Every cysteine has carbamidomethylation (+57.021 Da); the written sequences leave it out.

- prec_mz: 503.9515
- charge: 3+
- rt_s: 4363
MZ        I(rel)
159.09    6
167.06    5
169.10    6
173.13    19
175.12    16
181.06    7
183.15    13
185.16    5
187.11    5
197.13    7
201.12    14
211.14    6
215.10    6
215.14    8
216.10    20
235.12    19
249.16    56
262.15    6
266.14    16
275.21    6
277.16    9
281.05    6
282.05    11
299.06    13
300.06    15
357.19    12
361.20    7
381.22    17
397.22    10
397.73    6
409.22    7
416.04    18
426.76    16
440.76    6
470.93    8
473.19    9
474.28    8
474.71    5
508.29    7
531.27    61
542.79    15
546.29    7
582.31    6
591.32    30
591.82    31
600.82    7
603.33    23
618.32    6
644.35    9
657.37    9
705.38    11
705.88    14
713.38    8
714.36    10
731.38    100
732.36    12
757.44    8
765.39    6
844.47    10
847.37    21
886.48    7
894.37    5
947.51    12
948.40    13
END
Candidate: VPLADKELLPCVR
Confidence in the match: 99%
Modifications: only the fixed ones; Precursor error: -3.8 ppm; Share of listed intensity explained: 22%; Cleavages seen: 8 of 12; Neutral mass: 1508.833 Da; Order not shown by the fragments: A4-K6, P10-V12
Marked peaks:
y1: 175.12
b2: 197.13
y4 2+: 266.14
y12 3+: 470.93
y4: 531.27
y10-H2O 2+: 591.82
y10 2+: 600.82
y5: 644.35
y11 2+: 657.37
y12 2+: 705.88
y6: 757.44
y7: 886.48
Further peaks fit a co-eluting peptide: YIQELWR, 2+, precursor 504.26. Ions: b2 277.16, y2 361.20, y3 474.28, y4 603.33, y5 731.38, y6 844.47

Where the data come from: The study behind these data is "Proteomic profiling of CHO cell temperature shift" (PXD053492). This one is from Cricetulus griseus. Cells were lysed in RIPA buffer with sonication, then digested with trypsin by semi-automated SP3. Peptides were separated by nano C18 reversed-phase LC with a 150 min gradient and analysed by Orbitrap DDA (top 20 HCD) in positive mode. Sample details: strain: CHO-K1 (monoclonal antibody producing); material: cells; medium: SFM-II; treatment: 37 °C (no shift). Proteins were proteolysed with trypsin. Fragmentation by HCD; spectra measured on Orbitrap Eclipse.